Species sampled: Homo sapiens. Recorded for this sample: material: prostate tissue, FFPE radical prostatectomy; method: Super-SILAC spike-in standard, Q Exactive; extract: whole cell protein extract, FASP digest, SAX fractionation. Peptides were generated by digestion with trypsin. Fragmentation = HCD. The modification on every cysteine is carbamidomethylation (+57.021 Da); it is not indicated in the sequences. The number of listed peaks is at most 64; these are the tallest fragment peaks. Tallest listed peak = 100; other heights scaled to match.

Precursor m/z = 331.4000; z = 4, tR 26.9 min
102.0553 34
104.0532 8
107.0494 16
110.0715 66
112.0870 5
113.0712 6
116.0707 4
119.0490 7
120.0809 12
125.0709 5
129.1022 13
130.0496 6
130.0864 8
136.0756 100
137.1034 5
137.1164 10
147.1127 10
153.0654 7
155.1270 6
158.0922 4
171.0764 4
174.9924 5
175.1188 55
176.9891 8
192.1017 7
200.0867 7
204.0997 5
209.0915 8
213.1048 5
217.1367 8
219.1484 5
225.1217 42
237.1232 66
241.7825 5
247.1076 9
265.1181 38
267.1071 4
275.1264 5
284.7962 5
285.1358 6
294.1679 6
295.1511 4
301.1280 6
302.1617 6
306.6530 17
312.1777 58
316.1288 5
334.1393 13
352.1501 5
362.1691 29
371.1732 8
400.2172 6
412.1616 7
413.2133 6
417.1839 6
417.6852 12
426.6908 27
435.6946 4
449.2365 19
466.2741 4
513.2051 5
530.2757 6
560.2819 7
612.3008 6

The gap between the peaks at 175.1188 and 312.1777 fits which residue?
The peaks are 137.0589 apart, matching histidine (H) with residue mass 137.0589.

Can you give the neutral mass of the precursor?
First m/z − 1.00728, then × 4: 1321.571 Da.

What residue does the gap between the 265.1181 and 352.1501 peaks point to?
Gap of 87.0320 observed, consistent with residue mass 87.0320 for serine (S).

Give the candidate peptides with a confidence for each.
TYSTEEYHHR
Chance of being right: 99%

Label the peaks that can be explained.
102.0553: immonium E
110.0715: immonium H
112.0870: immonium R-NH3
136.0756: immonium Y
158.0922: y1-NH3
175.1188: y1
225.1217: y3^2+
237.1232: a2
247.1076: b2-H2O
265.1181: b2
275.1264: int. HH
294.1679: y2-H2O
295.1511: y2-NH3
301.1280: int. YH
306.6530: y4^2+
312.1777: y2
334.1393: b3-H2O
352.1501: b3
362.1691: y5-H2O^2+
371.1732: y5^2+
426.6908: y6-H2O^2+
435.6946: y6^2+
449.2365: y3
612.3008: y4

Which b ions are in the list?
b2 and b3.